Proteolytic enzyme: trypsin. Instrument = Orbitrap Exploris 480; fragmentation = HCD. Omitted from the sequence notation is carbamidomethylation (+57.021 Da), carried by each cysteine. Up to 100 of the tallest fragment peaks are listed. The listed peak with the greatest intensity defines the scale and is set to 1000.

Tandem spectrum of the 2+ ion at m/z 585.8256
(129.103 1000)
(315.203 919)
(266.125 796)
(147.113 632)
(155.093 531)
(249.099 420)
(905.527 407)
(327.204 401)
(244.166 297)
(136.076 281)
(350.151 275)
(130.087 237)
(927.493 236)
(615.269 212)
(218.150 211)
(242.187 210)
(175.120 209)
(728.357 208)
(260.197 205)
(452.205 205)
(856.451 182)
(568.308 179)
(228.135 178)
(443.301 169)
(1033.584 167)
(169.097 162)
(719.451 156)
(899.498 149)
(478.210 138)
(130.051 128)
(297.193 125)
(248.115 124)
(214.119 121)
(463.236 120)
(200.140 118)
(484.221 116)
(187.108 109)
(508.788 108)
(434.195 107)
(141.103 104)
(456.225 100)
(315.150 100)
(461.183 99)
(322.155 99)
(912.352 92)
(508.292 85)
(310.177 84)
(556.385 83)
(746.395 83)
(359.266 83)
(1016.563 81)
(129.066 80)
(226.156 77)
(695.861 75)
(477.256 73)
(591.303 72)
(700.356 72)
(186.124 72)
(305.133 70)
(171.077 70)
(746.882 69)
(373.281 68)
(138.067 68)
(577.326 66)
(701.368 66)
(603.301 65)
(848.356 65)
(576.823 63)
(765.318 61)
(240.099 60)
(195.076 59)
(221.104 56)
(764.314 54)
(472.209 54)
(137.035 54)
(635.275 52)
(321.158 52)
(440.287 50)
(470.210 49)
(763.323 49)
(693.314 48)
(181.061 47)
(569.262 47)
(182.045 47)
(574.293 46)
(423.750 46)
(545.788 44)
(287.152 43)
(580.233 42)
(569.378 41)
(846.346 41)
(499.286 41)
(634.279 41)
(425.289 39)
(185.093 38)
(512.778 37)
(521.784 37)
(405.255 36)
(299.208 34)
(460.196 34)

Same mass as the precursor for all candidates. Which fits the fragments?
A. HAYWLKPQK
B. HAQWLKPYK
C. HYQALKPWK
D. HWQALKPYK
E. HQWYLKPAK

Chosen: E (HQWYLKPAK).

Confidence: very high
Fragment matches:
147.113  y(1)
218.150  y(2)
315.203  y(3)
443.301  y(4)
556.385  y(5)
719.451  y(6)
905.527  y(7)
1033.584  y(8)
266.125  b(2)
452.205  b(3)
615.269  b(4)
728.357  b(5)
856.451  b(6)
477.256  b(7)++
512.778  b(8)++
129.103  y(1)-H2O
130.087  y(1)-NH3
200.140  y(2)-H2O
297.193  y(3)-H2O
425.289  y(4)-H2O
1016.563  y(8)-NH3
508.788  y(8)-NH3++
248.115  b(2)-H2O
249.099  b(2)-NH3
434.195  b(3)-H2O
700.356  a(5)
576.823  precursor-H2O++
141.103  int. PA-CO
169.097  int. PA
226.156  int. KP
242.187  int. LK
322.155  int. WY-CO
350.151  int. WY
463.236  int. WYL
478.210  int. QWY
136.076  imm. Y
577.326  precursor-H2O++ isotope